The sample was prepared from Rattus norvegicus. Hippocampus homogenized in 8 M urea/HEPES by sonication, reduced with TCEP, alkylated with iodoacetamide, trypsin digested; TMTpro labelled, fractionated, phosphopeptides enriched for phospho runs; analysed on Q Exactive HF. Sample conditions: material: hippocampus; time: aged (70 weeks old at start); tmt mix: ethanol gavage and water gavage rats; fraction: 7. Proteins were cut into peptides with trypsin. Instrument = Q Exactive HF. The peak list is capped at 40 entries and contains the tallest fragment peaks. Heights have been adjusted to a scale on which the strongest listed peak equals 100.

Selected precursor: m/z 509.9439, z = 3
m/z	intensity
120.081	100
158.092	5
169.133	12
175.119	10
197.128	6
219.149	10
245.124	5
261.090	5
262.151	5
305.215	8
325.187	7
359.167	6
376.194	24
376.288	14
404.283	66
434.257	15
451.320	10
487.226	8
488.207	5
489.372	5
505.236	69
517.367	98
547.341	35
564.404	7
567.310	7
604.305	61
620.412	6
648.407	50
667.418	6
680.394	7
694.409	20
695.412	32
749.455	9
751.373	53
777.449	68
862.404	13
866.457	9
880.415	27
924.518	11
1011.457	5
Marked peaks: 175.119: y1 +R; 262.151: y2 +S; 376.194: y3 +N; 505.236: y4 +E; 604.305: y5 +V; 751.373: y6 +F; 880.415: y7 +E; 1011.457: y8 +M; 404.283: b1 +[TMTpro]-V; 517.367: b2 +L; 648.407: b3 +M; 777.449: b4 +E; 924.518: b5 +F; 158.092: y1-NH3; 245.124: y2-NH3; 359.167: y3-NH3; 487.226: y4-H2O; 488.207: y4-NH3; 862.404: y7-H2O; 376.288: a1; 489.372: a2; 620.412: a3; 749.455: a4; 261.090: internal ME; 120.081: immonium F; 305.215: whole tag
Suggested sequence: [TMTpro]-VLMEFVENSR
Assignment confidence: confident
Molecular formula: C61[13C]7H111N15[15N]2O20S | Monoisotopic mass: 1526.8088 Da | Explained intensity: 80% | Bond coverage: 9 of 9 | Protein: Choline transporter-like protein 1 (Slc44a1, Q8VII6) | Stretches of unproven order: none